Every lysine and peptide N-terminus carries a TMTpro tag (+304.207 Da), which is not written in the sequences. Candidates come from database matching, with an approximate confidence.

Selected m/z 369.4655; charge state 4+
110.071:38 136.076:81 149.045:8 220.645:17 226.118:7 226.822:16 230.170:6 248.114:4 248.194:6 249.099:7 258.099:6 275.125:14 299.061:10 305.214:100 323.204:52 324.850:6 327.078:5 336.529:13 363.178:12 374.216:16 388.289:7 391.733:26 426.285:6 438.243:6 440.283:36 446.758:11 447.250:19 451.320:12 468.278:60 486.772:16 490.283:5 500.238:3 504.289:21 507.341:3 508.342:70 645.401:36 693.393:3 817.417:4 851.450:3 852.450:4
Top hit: YPQHHGK
Conf.: near certain, 99%
Also possible: none in contention
PTMs: only the fixed ones
Molecular formula: C55[13C]14H105N15[15N]4O16
Cleavages seen: 5 of 6
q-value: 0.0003
Neutral mass: 1473.833 Da
Peaks accounted for:
ion	m/z
immonium H	110.07
immonium Y	136.08
internal-PQ	226.12
internal-HH	275.13
tag ion	305.21
y3++	323.20
y6+++	336.53
internal-PQH	363.18
y4++	391.73
a1	440.28
y5-NH3++	447.25
y1	451.32
b1	468.28
internal-PQHH	500.24
y6++	504.29
y2	508.34
y3	645.40
b3	693.39

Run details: The enzyme used for digestion was trypsin. Note that the instrument was Orbitrap Fusion Lumos.